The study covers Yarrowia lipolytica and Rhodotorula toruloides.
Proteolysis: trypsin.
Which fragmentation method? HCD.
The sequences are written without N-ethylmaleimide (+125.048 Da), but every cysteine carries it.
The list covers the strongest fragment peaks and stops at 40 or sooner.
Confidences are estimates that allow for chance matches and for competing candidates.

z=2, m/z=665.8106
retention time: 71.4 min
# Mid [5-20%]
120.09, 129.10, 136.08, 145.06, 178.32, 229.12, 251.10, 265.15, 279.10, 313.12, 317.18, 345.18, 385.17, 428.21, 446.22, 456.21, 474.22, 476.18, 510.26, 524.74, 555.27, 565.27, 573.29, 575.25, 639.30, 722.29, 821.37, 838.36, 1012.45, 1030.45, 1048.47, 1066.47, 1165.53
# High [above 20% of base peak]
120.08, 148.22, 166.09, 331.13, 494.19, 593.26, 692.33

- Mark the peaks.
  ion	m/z
y1	166.09
y2	265.15
y5	510.26
y6	639.30
b2	145.06
b4	331.13
b5	494.19
b6	593.26
b7	692.33
b8	821.37
b11	1066.47
b12	1165.53
b4-H2O	313.12
b5-H2O	476.18
b6-H2O	575.25
b11-H2O	1048.47
a6	565.27
int(VE)	229.12
int(DY-CO)	251.10
int(DY)	279.10
int(STGV)	345.18
imm. F	120.08
imm. Y	136.08

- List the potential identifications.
  SGADYVVESTGVF (confidence 99%)

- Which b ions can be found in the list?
  b2, b4, b5, b6, b7, b8, b11 and b12.

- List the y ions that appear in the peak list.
  y1, y2, y5 and y6.